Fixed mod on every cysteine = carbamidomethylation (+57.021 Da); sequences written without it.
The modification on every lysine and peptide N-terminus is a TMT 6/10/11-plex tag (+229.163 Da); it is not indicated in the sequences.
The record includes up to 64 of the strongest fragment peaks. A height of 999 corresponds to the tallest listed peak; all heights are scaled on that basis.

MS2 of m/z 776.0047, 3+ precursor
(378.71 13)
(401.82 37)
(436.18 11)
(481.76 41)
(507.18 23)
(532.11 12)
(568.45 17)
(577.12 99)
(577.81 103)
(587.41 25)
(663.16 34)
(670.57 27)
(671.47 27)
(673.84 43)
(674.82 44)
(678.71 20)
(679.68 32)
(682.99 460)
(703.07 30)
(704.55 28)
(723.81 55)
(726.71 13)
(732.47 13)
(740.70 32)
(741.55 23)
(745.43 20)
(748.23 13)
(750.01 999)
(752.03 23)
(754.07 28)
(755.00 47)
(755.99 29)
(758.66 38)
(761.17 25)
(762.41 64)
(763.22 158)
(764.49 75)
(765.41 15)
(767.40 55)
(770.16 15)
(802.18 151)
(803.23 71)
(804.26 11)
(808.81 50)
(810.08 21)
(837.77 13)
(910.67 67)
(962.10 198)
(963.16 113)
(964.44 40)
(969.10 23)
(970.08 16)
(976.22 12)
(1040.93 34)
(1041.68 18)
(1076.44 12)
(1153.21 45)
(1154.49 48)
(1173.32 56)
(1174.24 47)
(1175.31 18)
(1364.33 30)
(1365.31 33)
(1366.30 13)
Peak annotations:
y4 507.18
y6 752.03
y8 969.10
y10 1153.21
y10++ 577.12
y12 1364.33
y12++ 682.99
y13++ 763.22
b4 703.07
b5 802.18
b6 962.10
b8 1173.32
b16++ 1040.93
b11-H2O++ 750.01
b5 isotope 803.23
b6 isotope 963.16
y8 isotope 970.08
b8 isotope 1174.24
y12 isotope 1365.31
First choice: N[+0.9840]GDWVCPNPSCGNMNFAR
Estimated confidence: medium

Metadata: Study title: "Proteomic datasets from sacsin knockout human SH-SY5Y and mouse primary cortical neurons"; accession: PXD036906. The sample was taken from Mus musculus. The digest was prepared with trypsin. Precursor fragmentation: CID. Low-resolution MS/MS; allow 0.5 m/z on fragment masses.